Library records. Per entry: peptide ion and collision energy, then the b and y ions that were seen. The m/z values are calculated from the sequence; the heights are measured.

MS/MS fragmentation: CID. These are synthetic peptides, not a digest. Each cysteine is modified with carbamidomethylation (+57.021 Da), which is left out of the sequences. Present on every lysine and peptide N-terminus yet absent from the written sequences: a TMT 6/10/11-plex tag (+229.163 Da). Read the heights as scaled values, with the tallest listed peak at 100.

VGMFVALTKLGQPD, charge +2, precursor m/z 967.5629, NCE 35
329.239	1.0% "b1"
386.260	1.0% "b2"
517.301	3.0% "b3"
635.882	2.0% "y10 2+"
664.369	6.0% "b4"
703.436	11.0% "b9 2+"
759.978	15.0% "b10 2+"
763.437	7.0% "b5"
788.488	12.0% "b11 2+"
834.474	7.0% "b6"
852.518	100.0% "b12 2+"
886.520	3.0% "y6"
901.044	5.0% "b13 2+"
947.559	4.0% "b7"
987.567	4.0% "y7"
1048.606	3.0% "b8"
1100.651	3.0% "y8"
1171.688	6.0% "y9"
1270.757	2.0% "y10"
1417.825	2.0% "y11"
1575.970	1.0% "b11"
1605.887	2.0% "y13"

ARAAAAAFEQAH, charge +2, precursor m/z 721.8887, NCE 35
227.114	4.0% "y2"
355.172	2.0% "y3"
406.751	1.0% "b7 2+"
457.308	2.0% "b2"
480.285	5.0% "b8 2+"
484.215	3.0% "y4"
544.806	23.0% "b9 2+"
571.789	2.0% "y11 2+"
599.383	4.0% "b4"
608.835	100.0% "b10 2+"
631.283	7.0% "y5"
644.354	62.0% "b11 2+"
670.420	5.0% "b5"
702.321	5.0% "y6"
741.457	7.0% "b6"
773.358	3.0% "y7"
812.494	11.0% "b7"
844.395	2.0% "y8"
915.432	1.0% "y9"
959.562	12.0% "b8"
986.469	2.0% "y10"
1088.605	25.0% "b9"
1216.664	19.0% "b10"
1287.701	62.0% "b11"

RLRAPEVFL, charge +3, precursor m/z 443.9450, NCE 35
132.102	3.0% "y1"
279.170	11.0% "y2"
328.232	2.0% "b3 2+"
363.750	3.0% "b4 2+"
378.239	1.0% "y3"
476.798	43.0% "b6 2+"
526.332	81.0% "b7 2+"
599.867	100.0% "b8 2+"

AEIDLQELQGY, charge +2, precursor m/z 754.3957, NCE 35
367.161	28.6% "y3"
430.250	7.1% "b2"
480.245	14.3% "y4"
543.334	17.9% "b3"
609.288	21.4% "y5"
658.361	17.9% "b4"
737.346	17.9% "y6"
771.445	39.3% "b5"
899.504	64.3% "b6"
965.457	7.1% "y8"
1028.546	100.0% "b7"
1141.630	78.6% "b8"
1269.689	3.6% "b9"

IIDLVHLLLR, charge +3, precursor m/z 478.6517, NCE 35
175.119	4.0% "y1"
288.203	5.0% "y2"
326.219	100.0% "y5 2+"
343.254	3.0% "b1"
375.753	10.0% "y6 2+"
401.287	35.0% "y3"
432.295	52.0% "y7 2+"
456.338	3.0% "b2"
460.792	56.0% "b6 2+"
514.371	59.0% "y4"
517.334	19.0% "b7 2+"
546.350	1.0% "y9 2+"
571.365	50.0% "b3"
573.876	6.0% "b8 2+"
630.418	2.0% "b9 2+"
651.430	42.0% "y5"
684.449	35.0% "b4"
750.498	3.0% "y6"
783.518	49.0% "b5"

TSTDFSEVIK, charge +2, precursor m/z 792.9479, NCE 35
331.218	8.0% "b1"
376.276	37.0% "y1"
418.250	4.0% "b2"
489.360	24.0% "y2"
519.298	7.0% "b3"
588.428	23.0% "y3"
634.325	100.0% "b4"
717.471	9.0% "y4"
781.393	6.0% "b5"
804.503	13.0% "y5"
868.425	8.0% "b6"
951.571	90.0% "y6"
997.468	32.0% "b7"
1066.598	8.0% "y7"
1096.536	32.0% "b8"
1167.646	9.0% "y8"
1209.620	27.0% "b9"
1254.678	16.0% "y9"

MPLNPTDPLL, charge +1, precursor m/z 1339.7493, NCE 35
571.348	6.0% "b3"
655.366	5.0% "y6"
685.390	25.0% "b4"
769.409	2.0% "y7"
782.443	1.0% "b5"
883.491	5.0% "b6"
979.546	19.0% "y9"
998.518	100.0% "b7"
1095.571	1.0% "b8"
1208.655	14.0% "b9"

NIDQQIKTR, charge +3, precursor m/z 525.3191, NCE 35
175.119	2.0% "y1"
344.213	3.0% "b1"
437.787	2.0% "y5 2+"
457.297	6.0% "b2"
501.816	100.0% "y6 2+"
559.330	2.0% "y7 2+"
572.324	53.0% "b3"
615.872	2.0% "y8 2+"
633.424	2.0% "y3"
649.895	7.0% "b7 2+"
700.383	16.0% "b4"
828.441	3.0% "b5"
874.567	1.0% "y5"

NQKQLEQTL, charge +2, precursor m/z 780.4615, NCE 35
344.213	3.0% "b1"
361.208	1.0% "y3"
472.272	6.0% "b2"
479.298	19.0% "b4 2+"
535.840	19.0% "b5 2+"
544.829	2.0% "y7 2+"
600.361	72.0% "b6 2+"
608.859	10.0% "y8 2+"
664.390	100.0% "b7 2+"
714.914	70.0% "b8 2+"
731.393	5.0% "y6"
829.530	4.0% "b3"
957.588	6.0% "b4"
1070.672	8.0% "b5"
1088.651	6.0% "y7"
1199.715	14.0% "b6"
1216.710	4.0% "y8"
1327.773	2.0% "b7"

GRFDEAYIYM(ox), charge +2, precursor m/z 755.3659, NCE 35
329.117	21.7% "y2"
417.719	4.3% "b5 2+"
442.201	4.3% "y3"
453.238	4.3% "b6 2+"
534.769	34.8% "b7 2+"
590.361	4.3% "b3"
591.311	91.3% "b8 2+"
672.843	100.0% "b9 2+"
705.388	39.1% "b4"
805.344	4.3% "y6"
834.431	8.7% "b5"
905.468	8.7% "b6"
1068.531	26.1% "b7"
1181.615	47.8% "b8"
1344.679	13.0% "b9"

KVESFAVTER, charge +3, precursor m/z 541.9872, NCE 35
175.119	24.6% "y1"
252.642	1.8% "y4 2+"
294.218	22.8% "b1 2+"
304.162	1.8% "y2"
343.752	19.3% "b2 2+"
405.209	5.3% "y3"
408.273	80.7% "b3 2+"
451.789	31.6% "b4 2+"
504.278	10.5% "y4"
525.323	31.6% "b5 2+"
560.842	100.0% "b6 2+"
575.315	15.8% "y5"
587.428	3.5% "b1"
610.376	73.7% "b7 2+"
660.900	57.9% "b8 2+"
722.383	12.3% "y6"
725.421	96.5% "b9 2+"
809.415	33.3% "y7"
815.539	1.8% "b3"
902.571	1.8% "b4"
938.458	12.3% "y8"
1037.526	12.3% "y9"
1049.640	1.8% "b5"
1120.677	3.5% "b6"

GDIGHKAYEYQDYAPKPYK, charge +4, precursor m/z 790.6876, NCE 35
376.276	12.0% "y1"
402.219	15.0% "b2"
477.266	2.0% "b9 3+"
480.615	1.0% "y8 3+"
497.328	1.0% "y4 2+"
515.303	3.0% "b3"
523.301	1.0% "y9 3+"
533.824	8.0% "b6 2+"
539.339	2.0% "y2"
545.855	70.0% "y5 2+"
569.343	11.0% "b7 2+"
572.324	5.0% "b4"
574.307	4.0% "b11 3+"
581.373	23.0% "y6 2+"
612.649	14.0% "b12 3+"
636.392	33.0% "y3"
650.874	10.0% "b8 2+"
662.905	87.0% "y7 2+"
667.004	6.0% "b13 3+"
675.024	2.0% "y12 3+"
690.683	4.0% "b14 3+"
698.703	2.0% "y13 3+"
709.383	5.0% "b5"
715.396	26.0% "b9 2+"
720.419	6.0% "y8 2+"
723.034	4.0% "b15 3+"
784.448	4.0% "y9 2+"
796.927	5.0% "b10 2+"
817.789	8.0% "y14 3+"
842.120	40.0% "b16 3+"
860.957	6.0% "b11 2+"
863.475	4.0% "y15 3+"
865.980	9.0% "y10 2+"
874.470	2.0% "b17 3+"
882.483	5.0% "y16 3+"
918.470	100.0% "b12 2+"
920.177	35.0% "y17 3+"
928.825	4.0% "b18 3+"
930.501	4.0% "y11 2+"
958.520	2.0% "y18 3+"
993.650	2.0% "y4"
1000.002	11.0% "b13 2+"
1012.032	7.0% "y12 2+"
1035.520	34.0% "b14 2+"
1047.551	11.0% "y13 2+"
1066.641	1.0% "b6"
1084.047	1.0% "b15 2+"
1090.703	12.0% "y5"
1137.678	1.0% "b7"
1161.740	7.0% "y6"
1226.180	1.0% "y14 2+"
1262.676	2.0% "b16 2+"
1324.803	1.0% "y7"
1439.830	2.0% "y8"